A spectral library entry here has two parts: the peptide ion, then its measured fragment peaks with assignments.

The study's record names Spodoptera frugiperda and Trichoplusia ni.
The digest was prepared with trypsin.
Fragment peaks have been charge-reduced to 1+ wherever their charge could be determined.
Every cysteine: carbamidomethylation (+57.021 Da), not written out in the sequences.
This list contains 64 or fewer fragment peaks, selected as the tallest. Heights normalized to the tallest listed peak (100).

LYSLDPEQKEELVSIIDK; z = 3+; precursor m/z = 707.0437
120.081,3
129.102,3 <y1-H2O>
136.076,48 <imm Y>
145.196,2
147.113,4 <y1>
173.130,7 <int. SL-CO>
194.109,2
201.124,5 <int. SL>
202.213,2
230.079,3
249.160,64 <a2>
262.141,19 <y2>
277.155,12 <b2>
316.151,6 <int. SLD>
346.179,6 <b3-H2O>
355.162,5 <int. PEQ>
364.189,4 <b3>
375.225,14 <y3>
483.254,3 <int. PEQK>
488.308,3 <y4>
575.342,13 <y5>
674.413,5 <y6>
675.810,6
676.322,6
679.379,4
684.810,5
685.319,10
916.544,4 <y8>
922.984,10
953.490,5
1004.024,10
1045.582,9 <y9>
1169.573,4
1173.670,9 <y10>
1174.719,4
1268.639,4
1527.829,100 <y13>
1642.875,9 <y14>
1755.944,8 <y15>
1842.973,54 <y16>
1990.281,11
Confidence: firm, 99%

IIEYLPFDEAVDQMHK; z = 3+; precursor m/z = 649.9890
120.081,1 <imm F>
131.071,2
133.086,29
136.076,2 <imm Y>
137.060,2
155.070,4
171.441,1
177.112,11
194.034,1
195.123,2
199.181,30 <a2>
215.139,2 <int. IE-CO>
217.134,6 <int. PF-CO>
221.085,2
225.043,1
227.176,11 <b2>
239.096,2
239.150,2
243.132,5 <int. IE>
245.129,2 <int. PF>
265.119,12 <int. EY-CO>
275.105,2 <int. EY-H2O>
283.174,3
284.174,6 <y2>
287.148,3
293.113,13 <int. EY>
331.174,2
341.022,2
353.854,1
355.070,9
356.216,4 <b3>
359.029,16
360.154,5 <int. PFD>
371.226,2
375.200,3
405.687,1
406.196,9 <y7-NH3²⁺>
429.089,11
489.197,2 <int. PFDE>
519.286,2 <b4>
543.275,3 <y4>
712.500,2
757.369,6 <y6>
758.391,6
774.336,2
828.405,11 <y7>
957.439,3 <y8>
1018.366,2
1055.478,2
1072.470,19 <y9>
1219.541,8 <y10>
1299.602,2
1316.596,100 <y11>
1318.592,8
1429.681,7 <y12>
Confidence: firm, 99%

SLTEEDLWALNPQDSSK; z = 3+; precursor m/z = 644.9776
129.102,3 <y1-H2O>
130.065,8
157.134,3
159.092,23 <imm W>
173.129,35 <a2>
183.150,6
187.087,4
201.123,13 <b2>
203.103,3 <int. TE-CO>
211.143,4
226.118,3 <int. PQ>
228.134,5 <int. LN>
231.098,6 <int. TE>
299.171,3 <int. ALN>
321.176,5 <y3>
341.146,7 <int. PQD>
418.268,4
428.180,3 <int. PQDS>
430.712,4
436.204,10 <y4>
475.167,8 <int. TEED>
547.243,3 <y5-NH3>
560.259,3 <b5>
564.262,5 <y5>
570.239,4
588.250,3
606.347,22
626.281,3
643.291,4
657.276,10 <b6-H2O>
661.316,100 <y6>
675.278,9 <b6>
719.435,5
720.436,9
741.305,3
757.355,4 <y7-H2O>
758.339,7 <y7-NH3>
760.358,3
770.356,13 <b7-H2O>
774.329,5
775.357,45 <y7>
786.324,7
788.345,32
816.483,58
817.487,67
827.369,3
845.375,6
860.418,4
861.412,4
861.419,6
871.421,3 <y8-NH3>
887.408,14
888.420,79
899.420,3
929.578,4
930.574,7
956.440,8 <b8-H2O>
959.480,26 <y9>
974.458,5 <b8>
1001.494,43
1027.477,9 <b9-H2O>
1045.487,6 <b9>
1046.475,4
1145.563,11 <y10>
Confidence: firm, 99%

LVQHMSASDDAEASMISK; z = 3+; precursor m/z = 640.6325
120.081,8
129.102,16 <y1-H2O>
130.087,4 <y1-NH3>
147.113,18 <y1>
151.361,4
157.061,3
157.097,6
158.092,4
159.076,10 <int. SA>
173.092,6 <int. AE-CO>
175.119,8
185.165,62 <a2>
201.086,6 <int. AE>
203.067,7 <int. SD>
207.114,5
213.160,22 <b2>
216.133,5 <y2-H2O>
217.097,5
229.118,7
231.062,5 <int. DD>
234.145,56 <y2>
272.108,7
318.093,10 <int. SDD>
347.229,21 <y3>
450.288,5
462.277,5
466.190,6
478.275,25 <b4>
542.741,17 <b10²⁺>
557.303,7
565.305,39 <y5>
609.319,20 <b5>
611.264,6
632.287,17
636.340,100 <y6>
696.361,9
747.366,9 <y7-H2O>
749.376,17 <b7-H2O>
750.397,23
757.298,6
765.383,93 <y7>
836.423,24 <y8>
872.335,9
874.477,5
897.432,8
951.449,39 <y9>
959.092,5
969.448,9 <b9>
976.520,8
1008.473,9
1026.480,7
1067.492,80
1084.477,50 <b10>
1125.547,5
1155.507,20 <b11>
1182.553,5
1589.366,5
1696.722,6
Confidence: firm, 99%

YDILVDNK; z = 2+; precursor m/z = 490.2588
120.081,17
129.102,14 <y1-H2O>
130.086,3 <y1-NH3>
136.065,5
136.076,100 <imm Y>
147.113,17 <y1>
147.387,4
166.054,6
178.233,14
185.048,3
185.165,5 <int. LV-CO>
186.123,4
199.181,7 <int. IL-CO>
201.123,4
207.113,5
213.160,4 <int. LV>
219.152,5
227.175,13 <int. IL>
230.113,6
233.092,17
244.131,4 <y2-NH3>
247.144,4
251.103,33 <a2>
261.157,49 <y2>
262.084,13
272.105,3
278.154,7
279.098,59 <b2>
335.246,3
341.147,4
342.204,6 <y6-H2O²⁺>
356.984,3
359.154,7 <y3-NH3>
375.169,4
376.183,38 <y3>
392.183,18 <b3>
400.987,5
401.984,38
418.204,4
418.996,5
419.994,62
440.217,4
462.287,3
475.177,5
475.252,51 <y4>
476.266,3
483.983,4
488.250,4
588.335,68 <y5>
604.344,7
629.326,15
691.376,8
701.422,61 <y6>
749.429,19
767.402,5
816.447,54 <y7>
867.408,5
Confidence: firm, 99%